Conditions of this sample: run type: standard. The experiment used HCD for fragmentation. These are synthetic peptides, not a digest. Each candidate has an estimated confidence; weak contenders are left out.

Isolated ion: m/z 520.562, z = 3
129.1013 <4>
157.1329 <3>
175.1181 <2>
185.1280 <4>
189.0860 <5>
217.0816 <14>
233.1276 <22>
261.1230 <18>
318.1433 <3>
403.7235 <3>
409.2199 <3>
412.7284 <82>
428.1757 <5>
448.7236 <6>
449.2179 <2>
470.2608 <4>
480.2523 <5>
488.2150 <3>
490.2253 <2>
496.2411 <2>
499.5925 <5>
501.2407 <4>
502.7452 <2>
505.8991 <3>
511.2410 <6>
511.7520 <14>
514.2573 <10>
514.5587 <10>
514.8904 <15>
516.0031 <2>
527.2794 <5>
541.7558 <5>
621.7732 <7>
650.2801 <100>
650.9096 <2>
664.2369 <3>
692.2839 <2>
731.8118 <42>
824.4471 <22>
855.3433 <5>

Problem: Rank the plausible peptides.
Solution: PYGC(cam)GEC(cam)QKAFSR (near certain)

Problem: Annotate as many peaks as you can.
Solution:
* 175.12 = y1
* 233.13 = a2
* 261.12 = b2
* 318.14 = b3
* 409.22 = y3
* 448.72 = y7^2+
* 480.25 = y4
* 514.56 = prec-H2O^3+
* 514.89 = prec-NH3^3+
* 541.76 = y9^2+
* 621.77 = y10^2+
* 650.28 = y11^2+
* 664.24 = b6
* 731.81 = y12^2+

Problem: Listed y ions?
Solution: y1, y3, y4, y7, y9, y10, y11 and y12.

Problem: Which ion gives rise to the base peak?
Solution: m/z 650.2801 is labelled y11^2+, which refers to the last 11 residues (GCGECQKAFSR), charge 2+.